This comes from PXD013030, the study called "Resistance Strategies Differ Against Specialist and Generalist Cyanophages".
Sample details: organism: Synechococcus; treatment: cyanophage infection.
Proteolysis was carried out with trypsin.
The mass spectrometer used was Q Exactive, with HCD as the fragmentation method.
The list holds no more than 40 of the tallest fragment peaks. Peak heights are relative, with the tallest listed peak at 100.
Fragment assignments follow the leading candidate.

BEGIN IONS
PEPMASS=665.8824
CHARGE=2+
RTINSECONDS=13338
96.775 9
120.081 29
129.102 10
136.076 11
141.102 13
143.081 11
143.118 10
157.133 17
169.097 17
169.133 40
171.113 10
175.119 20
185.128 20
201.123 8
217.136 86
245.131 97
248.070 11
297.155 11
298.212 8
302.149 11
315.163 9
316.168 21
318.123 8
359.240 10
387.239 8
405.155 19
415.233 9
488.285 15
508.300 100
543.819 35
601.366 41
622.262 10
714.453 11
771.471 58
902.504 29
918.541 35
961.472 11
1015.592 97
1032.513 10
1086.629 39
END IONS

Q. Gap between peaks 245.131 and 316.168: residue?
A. The peaks are 71.037 apart, matching alanine (A) with residue mass 71.037.

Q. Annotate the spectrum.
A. 175.119 = y1, 359.240 = y3, 488.285 = y4, 601.366 = y5, 714.453 = y6, 771.471 = y7, 918.541 = y8, 1015.592 = y9, 508.300 = y9++, 1086.629 = y10, 543.819 = y10++, 245.131 = b2, 316.168 = b3, 217.136 = a2, 141.102 = int(AP-CO), 143.118 = int(GI-CO), 157.133 = int(IA-CO), 169.097 = int(AP), 171.113 = int(GI), 185.128 = int(IA), 302.149 = int(PFG), 415.233 = int(PFGI), 120.081 = immonium F

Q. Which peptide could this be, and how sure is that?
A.
#1 LMAPFGILEIAR, 99%

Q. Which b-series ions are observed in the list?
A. b2 and b3.